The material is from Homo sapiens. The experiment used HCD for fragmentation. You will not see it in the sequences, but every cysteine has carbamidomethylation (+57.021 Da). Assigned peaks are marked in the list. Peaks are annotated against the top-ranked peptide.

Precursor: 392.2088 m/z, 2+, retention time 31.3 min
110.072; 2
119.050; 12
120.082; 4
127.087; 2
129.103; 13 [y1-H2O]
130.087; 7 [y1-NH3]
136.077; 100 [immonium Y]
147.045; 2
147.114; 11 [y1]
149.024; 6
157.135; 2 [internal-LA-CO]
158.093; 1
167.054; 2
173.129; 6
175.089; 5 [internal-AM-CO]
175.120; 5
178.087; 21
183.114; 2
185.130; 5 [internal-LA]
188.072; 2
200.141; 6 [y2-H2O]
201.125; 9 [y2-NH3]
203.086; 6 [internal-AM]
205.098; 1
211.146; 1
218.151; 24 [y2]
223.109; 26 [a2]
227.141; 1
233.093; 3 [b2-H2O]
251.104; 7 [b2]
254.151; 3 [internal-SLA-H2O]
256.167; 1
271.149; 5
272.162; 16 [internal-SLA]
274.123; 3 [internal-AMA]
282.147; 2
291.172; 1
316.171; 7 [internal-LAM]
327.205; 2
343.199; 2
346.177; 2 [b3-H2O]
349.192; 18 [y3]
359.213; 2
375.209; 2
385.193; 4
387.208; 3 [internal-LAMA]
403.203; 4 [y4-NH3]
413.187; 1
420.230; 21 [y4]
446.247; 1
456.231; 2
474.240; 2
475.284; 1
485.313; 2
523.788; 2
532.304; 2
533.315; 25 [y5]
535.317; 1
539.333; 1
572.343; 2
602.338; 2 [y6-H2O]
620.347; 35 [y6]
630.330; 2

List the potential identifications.
YSLAMAK (secure, 99%)

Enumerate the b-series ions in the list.
b2.

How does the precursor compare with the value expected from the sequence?
With a calculated m/z of 392.2071, the error comes to +4.3 ppm.

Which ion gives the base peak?
What appears at m/z 136.077 is immonium Y, namely the immonium ion of tyrosine.

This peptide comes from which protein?
Voltage-gated potassium channel KCNC1 (KCNC1, P48547), residues 443 to 449 (not unique: other genes encoding it, 3).